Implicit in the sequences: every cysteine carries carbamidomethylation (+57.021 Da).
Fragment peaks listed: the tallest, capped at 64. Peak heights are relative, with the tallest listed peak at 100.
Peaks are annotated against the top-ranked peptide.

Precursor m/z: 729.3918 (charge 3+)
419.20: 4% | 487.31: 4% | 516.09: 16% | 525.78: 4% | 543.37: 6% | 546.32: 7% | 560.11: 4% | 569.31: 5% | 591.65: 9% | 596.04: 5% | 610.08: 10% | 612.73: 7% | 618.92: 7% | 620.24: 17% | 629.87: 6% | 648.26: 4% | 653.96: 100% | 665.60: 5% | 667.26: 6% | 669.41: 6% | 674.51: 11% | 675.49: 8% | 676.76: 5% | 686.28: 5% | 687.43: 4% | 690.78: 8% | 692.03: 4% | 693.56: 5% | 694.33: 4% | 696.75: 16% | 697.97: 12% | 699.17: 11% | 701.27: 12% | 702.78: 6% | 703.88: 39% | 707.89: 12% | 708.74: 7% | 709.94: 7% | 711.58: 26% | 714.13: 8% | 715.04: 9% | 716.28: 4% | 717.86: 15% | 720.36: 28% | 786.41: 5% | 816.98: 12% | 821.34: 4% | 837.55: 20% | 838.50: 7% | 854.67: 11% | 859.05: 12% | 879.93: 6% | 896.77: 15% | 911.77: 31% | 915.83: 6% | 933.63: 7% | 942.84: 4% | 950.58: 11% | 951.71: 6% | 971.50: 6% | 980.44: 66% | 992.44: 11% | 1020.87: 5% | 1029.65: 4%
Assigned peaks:
y5: 546.32
y6: 674.51
y7: 837.55
y8: 950.58
y15++: 854.67
y16++: 911.77
y17++: 980.44
y17+++: 653.96
y18+++: 696.75
b11++: 618.92
b17++: 992.44
b11-H2O++: 610.08
y7 iso1: 838.50
y8 iso1: 951.71
Likeliest peptide: VKHNQENISSVLYKENVGK (99%)
PTMs: none
Formula: C95H156N28O31
Calculated mass: 2185.1491 Da
Mass error: +2.0 ppm
Neutral mass: 2185.154 Da
Residues the ladder does not order: Q5-V11, E15-V17, G18-K19

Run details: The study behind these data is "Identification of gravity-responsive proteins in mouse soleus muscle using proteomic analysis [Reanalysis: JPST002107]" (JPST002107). Species sampled: Mus musculus. Peptides were produced with trypsin as the protease. The spectra come from LTQ Orbitrap Elite, and fragmentation was by CID. Low-resolution MS/MS; allow 0.5 m/z on fragment masses.